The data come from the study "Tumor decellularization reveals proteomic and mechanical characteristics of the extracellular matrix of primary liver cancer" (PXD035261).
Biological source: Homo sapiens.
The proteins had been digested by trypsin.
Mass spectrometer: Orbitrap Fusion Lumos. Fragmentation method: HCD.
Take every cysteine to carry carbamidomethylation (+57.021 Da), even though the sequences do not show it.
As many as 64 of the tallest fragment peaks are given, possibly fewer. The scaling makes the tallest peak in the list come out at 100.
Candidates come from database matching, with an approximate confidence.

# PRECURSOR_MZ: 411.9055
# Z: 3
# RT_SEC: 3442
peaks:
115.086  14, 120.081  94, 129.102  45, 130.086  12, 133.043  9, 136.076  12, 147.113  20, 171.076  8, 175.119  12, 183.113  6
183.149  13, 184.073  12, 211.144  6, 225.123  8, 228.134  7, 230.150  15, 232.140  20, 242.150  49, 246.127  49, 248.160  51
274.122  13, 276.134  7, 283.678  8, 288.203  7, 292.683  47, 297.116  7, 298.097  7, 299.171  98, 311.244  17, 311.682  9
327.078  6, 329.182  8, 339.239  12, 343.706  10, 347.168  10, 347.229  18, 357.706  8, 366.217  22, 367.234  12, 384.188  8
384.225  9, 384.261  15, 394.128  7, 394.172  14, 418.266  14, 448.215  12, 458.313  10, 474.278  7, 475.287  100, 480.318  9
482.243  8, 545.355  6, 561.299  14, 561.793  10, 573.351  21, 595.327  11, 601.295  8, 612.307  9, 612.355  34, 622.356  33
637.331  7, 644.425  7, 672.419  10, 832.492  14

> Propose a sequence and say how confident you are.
{"CIKPLFGAVTK": "99%"}

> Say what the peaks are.
120.08 -> immonium F; 129.10 -> y1-H2O; 130.09 -> y1-NH3; 133.04 -> a1; 147.11 -> y1; 183.15 -> int(PL-CO); 211.14 -> int(PL); 228.13 -> int(GAV); 230.15 -> y2-H2O; 246.13 -> a2; 248.16 -> y2; 274.12 -> b2; 276.13 -> int(FGA); 311.68 -> y6 2+; 329.18 -> int(GAVT); 339.24 -> int(IKP); 347.23 -> y3; 418.27 -> y4; 475.29 -> y5; 482.24 -> b4-NH3; 595.33 -> b5-NH3; 612.36 -> b5; 622.36 -> y6; 832.49 -> y8

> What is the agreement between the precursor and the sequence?
The m/z should be 411.9056 in theory, so the error is -0.4 ppm.

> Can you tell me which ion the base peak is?
The ion at m/z 475.287 is y5, corresponding to the last 5 residues (GAVTK), charge 1+.

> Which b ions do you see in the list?
b2 and b5.